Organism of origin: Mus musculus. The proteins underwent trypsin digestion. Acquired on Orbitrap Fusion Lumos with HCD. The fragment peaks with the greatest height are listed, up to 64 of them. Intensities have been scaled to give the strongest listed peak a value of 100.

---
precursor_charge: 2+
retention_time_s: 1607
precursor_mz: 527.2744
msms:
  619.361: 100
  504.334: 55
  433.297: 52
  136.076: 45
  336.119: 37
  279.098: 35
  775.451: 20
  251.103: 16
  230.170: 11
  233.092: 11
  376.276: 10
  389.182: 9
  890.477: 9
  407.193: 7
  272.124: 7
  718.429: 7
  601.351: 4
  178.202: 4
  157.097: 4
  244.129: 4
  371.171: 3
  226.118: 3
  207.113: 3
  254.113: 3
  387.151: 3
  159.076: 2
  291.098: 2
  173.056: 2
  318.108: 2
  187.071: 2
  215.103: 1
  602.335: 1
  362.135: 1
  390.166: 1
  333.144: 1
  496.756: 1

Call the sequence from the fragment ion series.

Converting the precursor at m/z 527.2744 (2+) to neutral mass gives 1052.534 Da.

The y ladder begins at 19.018 (water plus a proton) and is read from the C-terminus:
y1 376.276: +357.258 = K(+229.16)
y2 433.297: +57.021 = G
y3 504.334: +71.037 = A
y4 619.361: +115.027 = D
y5 718.429: +99.068 = V
y6 775.451: +57.022 = G
y7 890.477: +115.026 = D
From: last y ion; to: whole peptide (MH+); difference: 163.06 = Y

The b series is read from the N-terminus and starts from a proton (1.007):
b2 279.098: +278.091 = maybe D + Y, or F + M, or M + M(+15.99); order not shown
b3 336.119: +57.021 = G

The spectrum is assigned to YDGVDAGK[TMT6plex], calculated mass 1052.534 Da.

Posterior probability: 99%
Assigned peaks: 136.076 (Imm-Y); 157.097 (int GV); 159.076 (int DA-CO); 173.056 (int DG); 187.071 (int DA); 215.103 (int VD); 230.170 (intact tag); 251.103 (a2); 272.124 (int DGV); 279.098 (b2); 318.108 (b3-H2O); 336.119 (b3); 376.276 (y1); 387.151 (int DGVD); 433.297 (y2); 504.334 (y3); 601.351 (y4-H2O); 602.335 (y4-NH3); 619.361 (y4); 718.429 (y5); 775.451 (y6); 890.477 (y7)